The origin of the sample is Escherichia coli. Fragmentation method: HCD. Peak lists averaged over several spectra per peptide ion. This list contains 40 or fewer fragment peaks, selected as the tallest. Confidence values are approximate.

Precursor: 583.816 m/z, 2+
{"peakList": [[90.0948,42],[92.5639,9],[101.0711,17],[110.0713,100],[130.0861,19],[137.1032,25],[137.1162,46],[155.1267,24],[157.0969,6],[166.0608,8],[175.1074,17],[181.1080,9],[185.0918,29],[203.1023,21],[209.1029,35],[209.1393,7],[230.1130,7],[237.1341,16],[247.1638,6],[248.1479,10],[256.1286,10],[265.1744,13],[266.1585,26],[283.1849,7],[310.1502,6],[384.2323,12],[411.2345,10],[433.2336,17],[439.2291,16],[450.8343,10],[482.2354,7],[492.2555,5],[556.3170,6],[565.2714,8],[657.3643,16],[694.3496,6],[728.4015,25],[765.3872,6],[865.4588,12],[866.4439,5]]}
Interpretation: TTVHATTATQK[Label:13C(6)15N(2)], 99%
Elemental formula: C42[13C]6H83N13[15N]2O18
Share of listed intensity explained: 76%
Marked peaks: 110.07 = imm H; 137.12 = y1-H2O; 209.10 = int HA; 185.09 = b2-H2O; 266.16 = y2-NH3; 728.40 = y7; 155.13 = y1; 203.10 = b2; 175.11 = a2; 101.07 = imm Q; 433.23 = y8^2+; 657.36 = y6; 237.13 = int VH; 439.23 = b4; 265.17 = y2-H2O; 384.23 = y3; 865.46 = y8; 411.23 = a4; 181.11 = int HA-CO; 230.11 = int TQ; 283.18 = y2; 209.14 = int VH-CO; 694.35 = b7-H2O; 556.32 = y5; 765.39 = b8-H2O; 310.15 = int HAT; 492.26 = b5-H2O